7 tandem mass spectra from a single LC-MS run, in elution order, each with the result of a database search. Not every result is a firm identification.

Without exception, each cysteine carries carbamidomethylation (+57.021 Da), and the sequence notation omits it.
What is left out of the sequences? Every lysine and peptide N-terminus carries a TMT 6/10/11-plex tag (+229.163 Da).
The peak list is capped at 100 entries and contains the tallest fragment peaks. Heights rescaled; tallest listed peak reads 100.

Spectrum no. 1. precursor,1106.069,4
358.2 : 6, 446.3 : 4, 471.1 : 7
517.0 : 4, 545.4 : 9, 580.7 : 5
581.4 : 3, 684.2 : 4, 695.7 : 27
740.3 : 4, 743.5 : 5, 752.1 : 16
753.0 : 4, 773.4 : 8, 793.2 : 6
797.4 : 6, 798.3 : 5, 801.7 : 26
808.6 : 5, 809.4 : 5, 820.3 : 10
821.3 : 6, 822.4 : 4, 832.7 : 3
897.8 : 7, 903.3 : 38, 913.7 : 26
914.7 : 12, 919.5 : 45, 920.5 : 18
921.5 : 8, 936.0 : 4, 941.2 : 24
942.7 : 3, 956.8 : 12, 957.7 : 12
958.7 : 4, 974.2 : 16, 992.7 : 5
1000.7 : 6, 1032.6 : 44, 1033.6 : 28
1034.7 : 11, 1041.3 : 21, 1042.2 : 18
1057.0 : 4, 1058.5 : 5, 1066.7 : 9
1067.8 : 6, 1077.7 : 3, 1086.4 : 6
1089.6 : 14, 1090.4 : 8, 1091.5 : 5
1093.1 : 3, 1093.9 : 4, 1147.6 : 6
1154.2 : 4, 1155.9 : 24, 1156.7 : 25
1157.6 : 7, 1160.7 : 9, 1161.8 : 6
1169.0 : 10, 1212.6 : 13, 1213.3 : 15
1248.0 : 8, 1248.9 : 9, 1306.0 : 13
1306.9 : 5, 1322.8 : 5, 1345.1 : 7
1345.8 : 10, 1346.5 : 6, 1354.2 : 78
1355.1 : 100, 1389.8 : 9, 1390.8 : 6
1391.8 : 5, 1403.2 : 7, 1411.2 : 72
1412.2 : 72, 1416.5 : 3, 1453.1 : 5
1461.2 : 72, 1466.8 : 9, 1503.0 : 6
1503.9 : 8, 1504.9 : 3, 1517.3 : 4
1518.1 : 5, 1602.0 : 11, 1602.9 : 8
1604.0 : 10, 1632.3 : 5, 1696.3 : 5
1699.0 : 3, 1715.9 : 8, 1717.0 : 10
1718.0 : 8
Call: TDCTLVIGANDIVNPDALDNPASPIANM(ox)PVIHAW(kyn)EAK
Probability: 0.80
Labelled peaks:
  1354.2 y23++
  919.5 b6
  1032.6 b7
  1033.6 b7 iso1
  695.7 b11++
  913.7 y14++
  801.7 b13++
  1155.9 y19++
  941.2 y24+++
  1041.3 y17++
  920.5 b6 iso1
  752.1 b12++
  974.2 y25+++
  1089.6 b8
  1212.6 y20++
  1602.0 b13
  1717.0 b14 iso1
  820.3 b5
  1160.7 b9
  1389.8 b11
  545.4 b8++
  1602.9 b13 iso1
  1715.9 b14
  1248.0 y21++
  1503.0 b12
  1161.8 b9 iso1
  1390.8 b11 iso1
  821.3 b5 iso1
  992.7 y16++
  446.3 b2

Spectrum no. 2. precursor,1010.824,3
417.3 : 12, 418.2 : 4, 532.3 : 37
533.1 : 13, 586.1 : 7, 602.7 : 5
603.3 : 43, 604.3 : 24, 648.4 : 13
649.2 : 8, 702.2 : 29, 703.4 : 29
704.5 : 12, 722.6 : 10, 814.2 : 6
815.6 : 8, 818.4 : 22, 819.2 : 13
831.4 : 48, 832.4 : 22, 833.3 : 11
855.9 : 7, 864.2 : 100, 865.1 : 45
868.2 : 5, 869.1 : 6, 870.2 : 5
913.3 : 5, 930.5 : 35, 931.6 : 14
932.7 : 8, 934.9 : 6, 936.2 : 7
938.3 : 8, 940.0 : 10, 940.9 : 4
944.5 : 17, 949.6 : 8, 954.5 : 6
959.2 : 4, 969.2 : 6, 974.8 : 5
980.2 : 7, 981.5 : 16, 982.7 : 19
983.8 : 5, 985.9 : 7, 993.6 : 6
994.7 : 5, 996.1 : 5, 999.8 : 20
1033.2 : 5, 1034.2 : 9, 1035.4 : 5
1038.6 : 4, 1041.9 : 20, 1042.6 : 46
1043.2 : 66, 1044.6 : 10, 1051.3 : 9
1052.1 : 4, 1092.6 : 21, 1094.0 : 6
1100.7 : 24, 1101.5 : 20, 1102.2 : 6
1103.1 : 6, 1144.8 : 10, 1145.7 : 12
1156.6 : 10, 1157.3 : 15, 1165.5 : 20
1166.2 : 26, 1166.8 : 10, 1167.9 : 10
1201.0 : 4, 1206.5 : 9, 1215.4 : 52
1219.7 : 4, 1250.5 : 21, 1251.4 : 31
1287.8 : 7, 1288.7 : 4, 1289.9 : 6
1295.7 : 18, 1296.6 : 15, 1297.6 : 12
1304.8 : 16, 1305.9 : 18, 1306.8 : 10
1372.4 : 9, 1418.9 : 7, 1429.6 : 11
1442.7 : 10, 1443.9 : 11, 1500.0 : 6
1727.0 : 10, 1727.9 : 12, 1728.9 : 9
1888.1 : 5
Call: VCTLN(deam)YGQEFGNLCTIVEVADQNR
Probability: 0.95
Labelled peaks:
  864.2 b13++
  1043.2 y9
  831.4 y7
  603.3 y5
  532.3 y4
  930.5 y8
  703.4 b4
  702.2 y6
  1100.7 b17++
  832.4 y7 iso1
  818.4 b5
  1250.5 b20++
  1165.5 b18++
  1295.7 b9
  1304.8 y11
  981.5 b6
  1296.6 b9 iso1
  931.6 y8 iso1
  533.1 y4 iso1
  819.2 b5 iso1
  1727.9 b13 iso1
  417.3 y3
  704.5 b4 iso1
  1727.0 b13
  1144.8 y10
  1442.7 b10
  1051.3 b16++
  934.9 b14-H2O++
  913.3 y8-NH3
  418.2 y3 iso1
  1038.6 b7

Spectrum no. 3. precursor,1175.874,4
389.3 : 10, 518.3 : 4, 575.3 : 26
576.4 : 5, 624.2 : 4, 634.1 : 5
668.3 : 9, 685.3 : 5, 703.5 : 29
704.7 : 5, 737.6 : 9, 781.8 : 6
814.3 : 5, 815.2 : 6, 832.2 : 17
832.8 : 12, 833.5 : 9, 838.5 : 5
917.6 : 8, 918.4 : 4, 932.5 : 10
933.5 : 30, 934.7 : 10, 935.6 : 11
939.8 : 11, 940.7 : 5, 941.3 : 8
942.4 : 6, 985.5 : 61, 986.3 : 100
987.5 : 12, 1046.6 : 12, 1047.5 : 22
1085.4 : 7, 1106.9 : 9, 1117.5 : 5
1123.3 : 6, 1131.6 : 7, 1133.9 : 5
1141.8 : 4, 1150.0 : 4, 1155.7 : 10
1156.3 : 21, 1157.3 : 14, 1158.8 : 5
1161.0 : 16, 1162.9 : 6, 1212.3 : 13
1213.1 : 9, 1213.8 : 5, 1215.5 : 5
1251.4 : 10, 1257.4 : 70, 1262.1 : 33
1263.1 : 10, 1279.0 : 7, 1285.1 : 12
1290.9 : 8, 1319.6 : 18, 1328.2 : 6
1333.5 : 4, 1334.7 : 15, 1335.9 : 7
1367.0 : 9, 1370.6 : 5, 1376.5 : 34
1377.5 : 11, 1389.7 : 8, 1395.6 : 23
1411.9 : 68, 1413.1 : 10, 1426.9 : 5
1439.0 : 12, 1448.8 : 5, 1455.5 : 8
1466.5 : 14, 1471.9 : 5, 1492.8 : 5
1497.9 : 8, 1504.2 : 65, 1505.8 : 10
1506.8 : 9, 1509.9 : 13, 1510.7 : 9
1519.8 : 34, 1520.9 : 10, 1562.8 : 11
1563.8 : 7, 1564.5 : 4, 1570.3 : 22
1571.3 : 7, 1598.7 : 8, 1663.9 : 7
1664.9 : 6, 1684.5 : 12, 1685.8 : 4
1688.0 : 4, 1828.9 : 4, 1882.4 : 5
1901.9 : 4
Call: APILITTPMVQSMKPGSVIVDLASETGGNCQLTQ(deam)QGETIR
Probability: 0.85
Alternative assignments: APILITTPMVQSMKPGSVIVDLASETGGNCQLTQQ(deam)GETIR (0.05)
Labelled peaks under the best match:
  985.5 b14++
  1519.8 b25++
  1262.1 b20++
  933.5 y8
  703.5 y6
  575.3 y5
  1570.3 b26++
  1319.6 b21++
  1334.7 y11
  1212.3 b19++
  1046.6 y9
  939.8 b7
  1562.8 y14
  389.3 y3
  934.7 y8 iso1
  1505.8 y13
  1155.7 b18++
  737.6 b5
  1506.8 y13 iso1
  1598.7 b27++
  1563.8 y14 iso1
  1663.9 y15
  1664.9 y15 iso1
  576.4 y5 iso1
  685.3 y6-H2O
  838.5 b6
  704.7 y6 iso1
  1448.8 y12
  518.3 y4

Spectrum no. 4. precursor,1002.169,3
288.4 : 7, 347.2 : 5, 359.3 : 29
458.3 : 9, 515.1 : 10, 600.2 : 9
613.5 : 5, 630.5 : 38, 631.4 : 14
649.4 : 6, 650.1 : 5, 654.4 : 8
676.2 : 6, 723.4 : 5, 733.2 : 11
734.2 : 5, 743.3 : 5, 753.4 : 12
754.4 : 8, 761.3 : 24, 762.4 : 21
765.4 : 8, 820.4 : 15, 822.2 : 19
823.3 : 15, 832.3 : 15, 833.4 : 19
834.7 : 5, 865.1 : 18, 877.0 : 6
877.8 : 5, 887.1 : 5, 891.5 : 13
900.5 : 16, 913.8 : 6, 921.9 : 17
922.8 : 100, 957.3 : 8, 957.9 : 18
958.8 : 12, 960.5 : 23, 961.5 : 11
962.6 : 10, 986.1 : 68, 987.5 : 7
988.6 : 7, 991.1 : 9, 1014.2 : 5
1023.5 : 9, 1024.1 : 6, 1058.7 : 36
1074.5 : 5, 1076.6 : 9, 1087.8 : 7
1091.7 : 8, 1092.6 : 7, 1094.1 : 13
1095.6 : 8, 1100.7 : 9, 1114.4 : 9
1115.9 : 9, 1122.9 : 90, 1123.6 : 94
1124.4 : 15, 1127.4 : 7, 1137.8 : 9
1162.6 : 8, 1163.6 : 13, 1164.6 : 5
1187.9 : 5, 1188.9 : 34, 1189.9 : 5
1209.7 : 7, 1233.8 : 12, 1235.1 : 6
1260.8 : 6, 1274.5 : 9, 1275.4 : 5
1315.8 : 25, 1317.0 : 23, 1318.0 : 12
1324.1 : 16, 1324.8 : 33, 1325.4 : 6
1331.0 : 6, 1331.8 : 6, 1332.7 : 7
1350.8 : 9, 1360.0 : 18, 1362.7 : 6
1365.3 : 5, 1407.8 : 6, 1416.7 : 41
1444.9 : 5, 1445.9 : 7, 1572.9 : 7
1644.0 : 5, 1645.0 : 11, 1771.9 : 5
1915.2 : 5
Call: GFGYVSFQTVEQAQAAMQAMN(deam)GVAIR
Probability: 0.95
Labelled peaks:
  1122.9 b19++
  1416.7 a11
  630.5 y6
  359.3 y3
  1315.8 b10
  761.3 y7
  960.5 y9
  1317.0 b10 iso1
  1360.0 y25++
  957.9 b16++
  921.9 b15++
  1324.1 b23++
  832.3 y8
  631.4 y6 iso1
  1233.8 y12
  753.4 b5
  961.5 y9 iso1
  515.1 y5
  1023.5 b17++
  458.3 y4
  1274.5 b22++
  1162.6 y11
  1091.7 y10
  654.4 b4
  987.5 b7
  1572.9 b12
  1092.6 y10 iso1
  288.4 y2
  1644.0 b13
  1444.9 b11
  743.3 y7-H2O
  1771.9 b14
  1014.2 b17-H2O++

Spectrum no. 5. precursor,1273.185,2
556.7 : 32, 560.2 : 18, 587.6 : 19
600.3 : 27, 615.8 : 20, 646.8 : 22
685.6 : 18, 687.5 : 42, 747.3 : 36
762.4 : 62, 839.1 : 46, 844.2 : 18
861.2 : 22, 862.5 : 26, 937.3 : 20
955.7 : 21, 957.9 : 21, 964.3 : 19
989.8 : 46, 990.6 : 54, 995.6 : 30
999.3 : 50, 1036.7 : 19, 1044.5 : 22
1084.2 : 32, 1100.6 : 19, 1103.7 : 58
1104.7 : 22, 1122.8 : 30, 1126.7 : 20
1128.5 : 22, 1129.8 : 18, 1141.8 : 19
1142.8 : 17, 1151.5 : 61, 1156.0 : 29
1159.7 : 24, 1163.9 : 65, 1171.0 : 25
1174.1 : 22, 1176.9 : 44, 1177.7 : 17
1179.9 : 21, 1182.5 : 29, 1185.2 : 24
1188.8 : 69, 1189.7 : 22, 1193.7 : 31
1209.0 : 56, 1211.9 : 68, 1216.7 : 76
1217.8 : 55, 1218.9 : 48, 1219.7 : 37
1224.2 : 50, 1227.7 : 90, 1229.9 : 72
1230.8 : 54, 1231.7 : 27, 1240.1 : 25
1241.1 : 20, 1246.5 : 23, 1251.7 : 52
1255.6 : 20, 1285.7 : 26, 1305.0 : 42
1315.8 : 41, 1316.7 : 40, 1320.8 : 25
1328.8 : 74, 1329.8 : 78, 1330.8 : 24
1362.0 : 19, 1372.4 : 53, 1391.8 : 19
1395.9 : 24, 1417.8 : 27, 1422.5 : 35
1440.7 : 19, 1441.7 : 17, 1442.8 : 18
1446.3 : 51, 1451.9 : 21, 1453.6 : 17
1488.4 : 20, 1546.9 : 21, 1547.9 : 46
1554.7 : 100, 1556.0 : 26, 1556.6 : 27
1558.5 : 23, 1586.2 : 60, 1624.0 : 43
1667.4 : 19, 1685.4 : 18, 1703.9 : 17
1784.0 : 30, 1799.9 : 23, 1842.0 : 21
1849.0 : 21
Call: AEANFVELLVTEQNAIQAAGAR via the M+1 peak
Probability: 0.90
Labelled peaks:
  1329.8 y13 iso1
  1216.7 b9
  1328.8 y13
  1229.9 y12
  762.4 b5
  1103.7 b8
  1217.8 b9 iso1
  1230.8 y12 iso1
  990.6 b7
  1315.8 b10
  1316.7 b10 iso1
  1122.8 y21++
  1128.5 y11
  1104.7 b8 iso1
  1842.0 b15-NH3

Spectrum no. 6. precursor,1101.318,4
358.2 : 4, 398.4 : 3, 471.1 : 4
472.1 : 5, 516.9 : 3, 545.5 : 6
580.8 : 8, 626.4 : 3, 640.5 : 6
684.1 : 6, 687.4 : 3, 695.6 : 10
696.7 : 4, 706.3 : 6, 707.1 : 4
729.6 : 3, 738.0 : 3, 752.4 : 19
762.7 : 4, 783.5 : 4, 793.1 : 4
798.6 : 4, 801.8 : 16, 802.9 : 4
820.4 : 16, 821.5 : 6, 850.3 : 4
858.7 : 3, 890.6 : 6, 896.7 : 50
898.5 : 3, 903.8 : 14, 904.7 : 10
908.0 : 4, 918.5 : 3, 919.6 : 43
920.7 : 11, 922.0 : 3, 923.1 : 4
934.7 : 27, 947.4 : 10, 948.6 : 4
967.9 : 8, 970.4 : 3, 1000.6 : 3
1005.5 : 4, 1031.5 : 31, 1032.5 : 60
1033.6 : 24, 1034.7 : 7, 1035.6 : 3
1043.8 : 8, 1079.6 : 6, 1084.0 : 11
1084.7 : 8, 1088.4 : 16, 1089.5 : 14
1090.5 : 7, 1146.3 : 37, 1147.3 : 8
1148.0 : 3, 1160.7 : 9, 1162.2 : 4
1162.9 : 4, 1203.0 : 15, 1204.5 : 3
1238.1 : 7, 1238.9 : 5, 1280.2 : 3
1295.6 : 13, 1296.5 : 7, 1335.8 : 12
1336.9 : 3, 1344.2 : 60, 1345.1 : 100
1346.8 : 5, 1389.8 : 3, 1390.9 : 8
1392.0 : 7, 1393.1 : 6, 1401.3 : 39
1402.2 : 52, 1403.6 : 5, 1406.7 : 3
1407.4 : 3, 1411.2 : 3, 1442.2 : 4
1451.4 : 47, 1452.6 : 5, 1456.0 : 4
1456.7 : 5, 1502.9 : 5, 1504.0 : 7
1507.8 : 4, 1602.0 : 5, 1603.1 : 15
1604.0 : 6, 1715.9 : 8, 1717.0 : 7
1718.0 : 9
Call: TDCTLVIGANDIVNPDALDNPASPIAN(deam)MPVIHAWEAK
Probability: 0.80
Labelled peaks:
  1032.5 b7
  1344.2 y23++
  896.7 y23+++
  919.6 b6
  1401.3 y24++
  1146.3 y19++
  1031.5 y17++
  934.7 y24+++
  1033.6 b7 iso1
  820.4 b5
  1088.4 y18++
  1203.0 y20++
  1295.6 y22++
  920.7 b6 iso1
  695.6 b11++
  947.4 y15++
  1160.7 b9
  1043.8 y27+++
  1715.9 b14
  1238.1 y21++
  821.5 b5 iso1
  1502.9 b12
  358.2 y1-H2O
  1389.8 b11
  970.4 y6

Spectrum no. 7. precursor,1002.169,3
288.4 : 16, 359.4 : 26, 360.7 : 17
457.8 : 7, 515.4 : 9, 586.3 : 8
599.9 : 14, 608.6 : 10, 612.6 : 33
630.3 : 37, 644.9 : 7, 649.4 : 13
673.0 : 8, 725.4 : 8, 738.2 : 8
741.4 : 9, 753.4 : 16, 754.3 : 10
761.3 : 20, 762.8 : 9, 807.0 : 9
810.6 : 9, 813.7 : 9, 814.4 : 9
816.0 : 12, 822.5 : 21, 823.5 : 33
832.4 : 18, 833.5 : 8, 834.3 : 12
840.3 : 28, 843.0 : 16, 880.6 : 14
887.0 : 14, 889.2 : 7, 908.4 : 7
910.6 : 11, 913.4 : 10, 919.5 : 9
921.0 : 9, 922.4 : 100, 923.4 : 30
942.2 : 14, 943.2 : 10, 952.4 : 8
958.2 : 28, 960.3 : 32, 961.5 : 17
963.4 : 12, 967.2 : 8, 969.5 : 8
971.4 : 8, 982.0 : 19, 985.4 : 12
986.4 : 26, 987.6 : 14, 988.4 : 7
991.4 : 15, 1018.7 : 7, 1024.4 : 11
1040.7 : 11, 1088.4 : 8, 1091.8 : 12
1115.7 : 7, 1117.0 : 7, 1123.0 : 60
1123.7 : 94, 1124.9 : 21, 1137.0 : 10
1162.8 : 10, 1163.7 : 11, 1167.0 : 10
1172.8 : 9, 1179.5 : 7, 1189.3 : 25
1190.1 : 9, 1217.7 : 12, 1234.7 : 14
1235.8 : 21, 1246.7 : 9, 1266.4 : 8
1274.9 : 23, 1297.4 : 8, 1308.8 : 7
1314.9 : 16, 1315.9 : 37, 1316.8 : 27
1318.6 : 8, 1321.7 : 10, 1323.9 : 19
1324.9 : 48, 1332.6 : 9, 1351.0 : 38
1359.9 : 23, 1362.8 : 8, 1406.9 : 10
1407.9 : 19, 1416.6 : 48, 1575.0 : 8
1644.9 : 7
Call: GFGYVSFQTVEQAQAAMQAMN(deam)GVAIR
Probability: 0.95
Labelled peaks:
  922.4 b15++
  1123.0 b19++
  630.3 y6
  1315.9 b10
  960.3 y9
  840.3 b6
  1316.8 b10 iso1
  359.4 y3
  1359.9 y25++
  822.5 b13++ or b6-H2O
  761.3 y7
  1323.9 b23++
  832.4 y8
  753.4 b5
  754.3 b5 iso1
  814.4 y8-H2O
  515.4 y5
  833.5 y8 iso1
  725.4 a5
  969.5 b7-H2O
  1115.7 b8

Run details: In terms of species, the sample is from Paratrimastix pyriformis. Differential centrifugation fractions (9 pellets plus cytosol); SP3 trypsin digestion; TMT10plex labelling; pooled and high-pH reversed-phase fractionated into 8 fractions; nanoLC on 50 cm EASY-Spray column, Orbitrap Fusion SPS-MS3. Experimental condition: material: cells; tmt channels: differential centrifugation subcellular fractions (LOPIT). Digested with trypsin. The mass spectrometer used was Orbitrap Fusion, with CID as the fragmentation method. Low-resolution MS/MS; allow 0.5 m/z on fragment masses.